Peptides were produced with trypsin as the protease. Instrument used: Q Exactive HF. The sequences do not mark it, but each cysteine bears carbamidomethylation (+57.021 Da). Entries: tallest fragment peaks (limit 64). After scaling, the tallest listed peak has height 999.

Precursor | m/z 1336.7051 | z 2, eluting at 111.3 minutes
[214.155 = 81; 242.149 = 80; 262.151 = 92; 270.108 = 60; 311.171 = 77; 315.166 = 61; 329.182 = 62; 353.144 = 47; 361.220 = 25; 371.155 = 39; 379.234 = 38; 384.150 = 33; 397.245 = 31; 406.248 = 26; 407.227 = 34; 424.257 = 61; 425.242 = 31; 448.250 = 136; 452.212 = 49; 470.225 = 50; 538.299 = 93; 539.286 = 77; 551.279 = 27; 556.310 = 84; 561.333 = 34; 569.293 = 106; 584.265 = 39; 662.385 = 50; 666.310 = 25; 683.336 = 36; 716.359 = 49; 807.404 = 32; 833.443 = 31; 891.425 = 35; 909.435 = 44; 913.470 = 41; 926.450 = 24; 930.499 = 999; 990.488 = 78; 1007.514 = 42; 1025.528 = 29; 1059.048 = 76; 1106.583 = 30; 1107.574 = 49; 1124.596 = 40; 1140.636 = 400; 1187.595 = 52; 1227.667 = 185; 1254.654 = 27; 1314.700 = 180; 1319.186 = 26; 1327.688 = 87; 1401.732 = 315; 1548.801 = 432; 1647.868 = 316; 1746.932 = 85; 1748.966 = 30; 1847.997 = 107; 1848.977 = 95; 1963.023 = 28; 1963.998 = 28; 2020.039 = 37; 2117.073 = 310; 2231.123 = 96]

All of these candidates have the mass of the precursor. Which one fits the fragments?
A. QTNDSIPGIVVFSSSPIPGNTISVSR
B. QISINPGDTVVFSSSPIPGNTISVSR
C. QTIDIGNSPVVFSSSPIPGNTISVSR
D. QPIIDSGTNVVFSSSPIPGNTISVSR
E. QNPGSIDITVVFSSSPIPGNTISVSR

(B)

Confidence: almost certain
Fragment matches:
* 930.499 = y9
* 1548.801 = y15
* 1140.636 = y11
* 1647.868 = y16
* 1401.732 = y14
* 2117.073 = y21
* 1227.667 = y12
* 1314.700 = y13
* 448.250 = y4
* 1847.997 = y18
* 569.293 = int PGDTVV
* 2231.123 = y22
* 538.299 = b5-H2O
* 262.151 = y2
* 1327.688 = precursor-H2O++
* 1746.932 = y17
* 556.310 = b5
* 214.155 = a2
* 242.149 = b2
* 311.171 = b3-H2O
* 539.286 = b5-NH3
* 1059.048 = y21++
* 329.182 = b3
* 424.257 = b4-H2O
* 315.166 = int SIN
* 270.108 = int PGD
* 470.225 = int PGDTV
* 662.385 = y6
* 1107.574 = b11-NH3
* 909.435 = b9-NH3
* 1007.514 = b10-H2O
* 913.470 = y9-NH3
* 1124.596 = b11
* 371.155 = int PGDT
* 2020.039 = y20
* 561.333 = y5
* 384.150 = int NPGD
* 807.404 = b8-H2O
* 833.443 = y8
* 425.242 = b4-NH3
* 1106.583 = b11-H2O
* 1025.528 = b10
* 1963.023 = y19
* 361.220 = y3
* 926.450 = b9